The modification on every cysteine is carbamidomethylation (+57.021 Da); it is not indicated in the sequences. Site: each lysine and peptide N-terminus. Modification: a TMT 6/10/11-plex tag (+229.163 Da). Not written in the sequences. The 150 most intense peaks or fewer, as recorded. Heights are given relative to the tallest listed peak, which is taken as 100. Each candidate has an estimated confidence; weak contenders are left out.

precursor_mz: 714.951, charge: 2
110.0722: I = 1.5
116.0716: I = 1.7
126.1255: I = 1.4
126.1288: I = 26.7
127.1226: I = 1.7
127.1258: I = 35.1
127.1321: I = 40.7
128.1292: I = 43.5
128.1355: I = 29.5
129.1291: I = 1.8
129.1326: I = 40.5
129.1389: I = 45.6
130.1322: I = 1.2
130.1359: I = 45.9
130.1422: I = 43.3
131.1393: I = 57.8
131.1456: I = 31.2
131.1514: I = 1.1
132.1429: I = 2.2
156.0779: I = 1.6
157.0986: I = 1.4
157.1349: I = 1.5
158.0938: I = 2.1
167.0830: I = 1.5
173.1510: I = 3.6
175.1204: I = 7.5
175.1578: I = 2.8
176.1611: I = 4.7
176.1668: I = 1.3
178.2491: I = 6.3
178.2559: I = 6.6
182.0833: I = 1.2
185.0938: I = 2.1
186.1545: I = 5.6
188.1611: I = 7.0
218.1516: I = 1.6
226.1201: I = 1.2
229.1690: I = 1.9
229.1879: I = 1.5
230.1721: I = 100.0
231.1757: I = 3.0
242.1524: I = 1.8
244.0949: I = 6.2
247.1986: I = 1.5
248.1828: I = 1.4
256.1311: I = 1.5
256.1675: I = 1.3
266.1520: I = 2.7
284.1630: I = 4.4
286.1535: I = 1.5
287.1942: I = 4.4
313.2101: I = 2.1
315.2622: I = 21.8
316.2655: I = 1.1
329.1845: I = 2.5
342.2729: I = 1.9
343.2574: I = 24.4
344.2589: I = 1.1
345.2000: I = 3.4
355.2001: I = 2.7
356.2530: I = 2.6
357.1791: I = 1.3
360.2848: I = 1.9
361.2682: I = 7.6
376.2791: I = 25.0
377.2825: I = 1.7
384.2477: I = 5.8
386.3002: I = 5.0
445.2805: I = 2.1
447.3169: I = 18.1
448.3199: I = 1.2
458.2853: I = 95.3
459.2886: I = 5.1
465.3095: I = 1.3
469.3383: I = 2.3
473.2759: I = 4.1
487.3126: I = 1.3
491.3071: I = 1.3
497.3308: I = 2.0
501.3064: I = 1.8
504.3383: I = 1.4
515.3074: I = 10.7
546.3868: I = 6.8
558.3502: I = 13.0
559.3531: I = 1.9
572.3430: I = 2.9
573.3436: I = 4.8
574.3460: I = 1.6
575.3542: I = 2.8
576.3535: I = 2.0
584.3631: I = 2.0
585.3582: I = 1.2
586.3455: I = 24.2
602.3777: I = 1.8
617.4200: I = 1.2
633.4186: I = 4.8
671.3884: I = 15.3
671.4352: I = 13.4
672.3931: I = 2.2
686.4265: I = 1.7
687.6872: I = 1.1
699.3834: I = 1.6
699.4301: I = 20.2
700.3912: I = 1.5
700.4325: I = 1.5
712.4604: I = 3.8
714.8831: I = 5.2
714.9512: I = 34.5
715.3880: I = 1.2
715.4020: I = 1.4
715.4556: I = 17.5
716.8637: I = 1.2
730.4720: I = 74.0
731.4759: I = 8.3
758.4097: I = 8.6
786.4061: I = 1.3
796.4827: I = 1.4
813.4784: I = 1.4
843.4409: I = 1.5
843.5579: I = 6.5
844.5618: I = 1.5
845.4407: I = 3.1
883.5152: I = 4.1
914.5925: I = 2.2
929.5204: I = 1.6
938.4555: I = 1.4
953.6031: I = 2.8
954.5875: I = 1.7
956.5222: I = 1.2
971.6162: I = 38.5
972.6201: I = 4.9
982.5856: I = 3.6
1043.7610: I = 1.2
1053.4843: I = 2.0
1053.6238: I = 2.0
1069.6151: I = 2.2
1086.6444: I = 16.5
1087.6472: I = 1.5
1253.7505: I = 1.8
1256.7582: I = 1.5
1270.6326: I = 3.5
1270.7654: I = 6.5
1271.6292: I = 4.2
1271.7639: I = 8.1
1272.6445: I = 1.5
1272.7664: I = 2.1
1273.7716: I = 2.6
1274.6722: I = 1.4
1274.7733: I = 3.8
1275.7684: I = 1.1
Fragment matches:
230.1721 → tag ion
458.2853 → b2
730.4720 → y5
131.1393 → reporter ion
130.1359 → reporter ion
129.1389 → reporter ion
128.1292 → reporter ion
130.1422 → reporter ion
127.1321 → reporter ion
129.1326 → reporter ion
971.6162 → y8
127.1258 → reporter ion
714.9512 → prec++
131.1456 → reporter ion
128.1355 → reporter ion
126.1288 → reporter ion
376.2791 → y1
343.2574 → b1
586.3455 → b4
315.2622 → a1
699.4301 → b5
447.3169 → y2
715.4556 → prec++ isotope
1086.6444 → y9
671.4352 → a5
558.3502 → a4
515.3074 → b3
731.4759 → y5 isotope
546.3868 → y3
843.5579 → y6
244.0949 → internal N[Deamidated]GA
459.2886 → b2 isotope
972.6201 → y8 isotope
633.4186 → y4
284.1630 → internal PSV
883.5152 → b7
712.4604 → y5-H2O
982.5856 → b8
231.1757 → tag ion isotope
953.6031 → y8-H2O
355.2001 → internal PSVA
266.1520 → internal PSV-H2O
132.1429 → reporter ion isotope
1069.6151 → y9-NH3
914.5925 → y7
185.0938 → internal PS
1053.6238 → b9
559.3531 → a4 isotope
242.1524 → internal GAI
129.1291 → reporter ion
377.2825 → y1 isotope
954.5875 → y8-NH3
127.1226 → reporter ion
700.4325 → b5 isotope
167.0830 → internal PS-H2O
844.5618 → y6 isotope
1087.6472 → y9 isotope
796.4827 → b6
157.0986 → internal PS-CO
126.1255 → reporter ion
487.3126 → a3
357.1791 → internal N[Deamidated]GAI
448.3199 → y2 isotope
130.1322 → reporter ion
316.2655 → a1 isotope
344.2589 → b1 isotope
131.1514 → reporter ion
ID: IN[Deamidated]GAIPSVAK
Chance of being right: 99%
Runners-up: none found
Mods: deamidation on N2; Monoisotopic mass: 1427.8754 Da; Backbone bonds with an ion: 9 of 9; Precursor neutral mass: 1427.887 Da

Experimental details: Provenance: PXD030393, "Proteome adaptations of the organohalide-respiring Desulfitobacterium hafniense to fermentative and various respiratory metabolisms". Organism(s): Desulfitobacterium hafniense DCB-2. Recorded for this sample: strain: DCB-2; material: cells; extract: OFF-Gel peptide fraction; fraction: 06. Proteins were cut into peptides with trypsin. The instrument in this experiment was Orbitrap Fusion Lumos; ions were fragmented by HCD.